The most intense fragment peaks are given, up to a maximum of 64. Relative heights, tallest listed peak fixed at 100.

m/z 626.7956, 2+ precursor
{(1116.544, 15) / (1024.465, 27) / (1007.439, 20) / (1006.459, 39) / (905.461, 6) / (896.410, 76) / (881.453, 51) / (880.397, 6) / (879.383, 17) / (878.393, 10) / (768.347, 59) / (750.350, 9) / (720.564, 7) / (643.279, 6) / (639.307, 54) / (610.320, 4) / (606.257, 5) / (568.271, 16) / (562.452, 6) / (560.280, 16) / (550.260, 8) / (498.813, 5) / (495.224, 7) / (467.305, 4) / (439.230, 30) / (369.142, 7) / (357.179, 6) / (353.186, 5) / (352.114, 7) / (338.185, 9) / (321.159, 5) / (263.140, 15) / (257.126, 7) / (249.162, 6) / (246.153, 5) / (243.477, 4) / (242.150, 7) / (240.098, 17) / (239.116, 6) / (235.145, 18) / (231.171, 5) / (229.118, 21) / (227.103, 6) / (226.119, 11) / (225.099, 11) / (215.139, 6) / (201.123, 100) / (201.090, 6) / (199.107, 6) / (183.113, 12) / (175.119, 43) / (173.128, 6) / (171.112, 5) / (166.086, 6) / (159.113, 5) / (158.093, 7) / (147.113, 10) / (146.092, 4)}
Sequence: DLQQEAETYR
Match probability: 99%
Modifications: none; Monoisotopic mass: 1251.5731 Da; Intensity explained: 65%; Bonds covered: 8 of 9; Measured neutral mass: 1251.577 Da; Order not fixed by the main ion series: D1-L2
Annotated peaks:
y1	175.119
y2	338.185
y3	439.230
y4	568.271
y5	639.307
y6	768.347
y7	896.410
y8	1024.465
b2	229.118
b3	357.179
y1-NH3	158.093
y2-NH3	321.159
y4-H2O	550.260
y6-H2O	750.350
y7-H2O	878.393
y7-NH3	879.383
y8-H2O	1006.459
y8-NH3	1007.439
y9-H2O 2+	560.280
a2	201.123
internal-LQ	242.150
internal-QQ	257.126

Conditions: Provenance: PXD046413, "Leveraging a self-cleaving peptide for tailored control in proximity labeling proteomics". The sample originates from Homo sapiens. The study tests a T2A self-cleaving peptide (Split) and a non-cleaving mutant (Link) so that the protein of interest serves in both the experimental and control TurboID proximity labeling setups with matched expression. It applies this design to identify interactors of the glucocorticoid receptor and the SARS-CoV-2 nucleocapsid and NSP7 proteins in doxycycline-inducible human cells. Sample details: material: cells; extract: streptavidin pull-down of biotinylated proteins. The peptides come from proteins digested with trypsin. For these measurements the instrument was Q Exactive HF. Processing: isotope clusters collapsed and converted to charge 1; other peaks left as measured.